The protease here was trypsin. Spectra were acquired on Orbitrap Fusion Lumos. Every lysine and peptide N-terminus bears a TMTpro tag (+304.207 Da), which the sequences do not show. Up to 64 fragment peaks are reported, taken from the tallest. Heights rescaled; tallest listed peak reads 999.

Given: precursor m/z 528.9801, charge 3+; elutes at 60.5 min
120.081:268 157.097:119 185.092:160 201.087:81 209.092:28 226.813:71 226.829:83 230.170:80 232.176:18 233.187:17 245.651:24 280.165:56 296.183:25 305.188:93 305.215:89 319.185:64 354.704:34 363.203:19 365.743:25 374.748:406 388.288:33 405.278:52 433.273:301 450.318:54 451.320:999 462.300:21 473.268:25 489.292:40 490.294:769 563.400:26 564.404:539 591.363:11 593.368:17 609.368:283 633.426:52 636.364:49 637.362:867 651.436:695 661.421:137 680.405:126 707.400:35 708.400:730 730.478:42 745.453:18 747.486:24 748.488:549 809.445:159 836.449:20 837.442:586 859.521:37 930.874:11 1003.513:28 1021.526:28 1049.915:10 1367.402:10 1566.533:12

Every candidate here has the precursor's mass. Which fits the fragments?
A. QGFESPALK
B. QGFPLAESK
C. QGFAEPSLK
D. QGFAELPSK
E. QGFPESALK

C, sequence QGFAEPSLK.

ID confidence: 0.99
Peak annotations: y1 = 451.320; y2 = 564.404; y3 = 651.436; y4 = 748.488; y4^2 = 374.748; b1 = 433.273; b2 = 490.294; b3 = 637.362; b4 = 708.400; b5 = 837.442; b7 = 1021.526; y3-18 = 633.426; y4-18 = 730.478; y4-18^2 = 365.743; y5-18 = 859.521; b2-17 = 473.268; b7-18 = 1003.513; a1 = 405.278; a2 = 462.300; a3 = 609.368; a4 = 680.405; a5 = 809.445; PS-28 internal = 157.097; PS internal = 185.092; AE internal = 201.087; imm. F = 120.081; intact tag = 305.215